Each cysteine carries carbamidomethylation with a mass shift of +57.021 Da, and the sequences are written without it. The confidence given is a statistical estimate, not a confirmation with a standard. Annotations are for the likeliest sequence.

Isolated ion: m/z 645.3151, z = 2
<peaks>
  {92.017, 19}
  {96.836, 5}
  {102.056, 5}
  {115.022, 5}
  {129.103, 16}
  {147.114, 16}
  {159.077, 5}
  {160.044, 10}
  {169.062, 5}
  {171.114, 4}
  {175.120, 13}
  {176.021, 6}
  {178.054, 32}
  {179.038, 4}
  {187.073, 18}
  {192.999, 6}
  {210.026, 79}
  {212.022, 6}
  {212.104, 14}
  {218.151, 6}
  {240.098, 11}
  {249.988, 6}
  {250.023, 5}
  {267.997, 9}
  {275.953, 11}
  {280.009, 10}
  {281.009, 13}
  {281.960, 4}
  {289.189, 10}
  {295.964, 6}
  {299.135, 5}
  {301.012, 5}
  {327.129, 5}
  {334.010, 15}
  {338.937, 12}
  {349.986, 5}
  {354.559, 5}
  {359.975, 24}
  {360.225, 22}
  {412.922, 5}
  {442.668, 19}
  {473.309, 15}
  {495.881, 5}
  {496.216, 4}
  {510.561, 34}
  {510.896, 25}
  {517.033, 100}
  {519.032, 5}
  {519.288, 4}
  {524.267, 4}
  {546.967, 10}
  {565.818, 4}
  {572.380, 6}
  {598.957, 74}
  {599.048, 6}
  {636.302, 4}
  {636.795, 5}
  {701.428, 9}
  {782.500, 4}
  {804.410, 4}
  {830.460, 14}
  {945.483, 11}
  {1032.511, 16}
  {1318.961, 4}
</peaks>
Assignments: y1 +K at 147.11, y2 +A at 218.15, y3 +A at 289.19, y4 +A at 360.23, y5 +I at 473.31, y6 +V at 572.38, y7 +E at 701.43, y8 +E at 830.46, y9 +D at 945.48, y10 +S at 1032.51, b2 +EG at 187.07, y1-H2O at 129.10, b2-H2O at 169.06, b3-H2O at 240.10, b4-H2O at 327.13, a1 at 102.06, a2 at 159.08, precursor-H2O++ at 636.30, precursor-NH3++ at 636.80
Interpretation: EGASDEEVIAAAK
Match probability: 99%
Modified residues: none | Molecular formula: C53H88N14O23 | Mass error: +0.8 ppm | Explained intensity: 23% | Bonds covered: 11 of 12 | Precursor neutral mass: 1288.616 Da

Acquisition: The sample was digested using trypsin. Spectra were acquired on Q Exactive.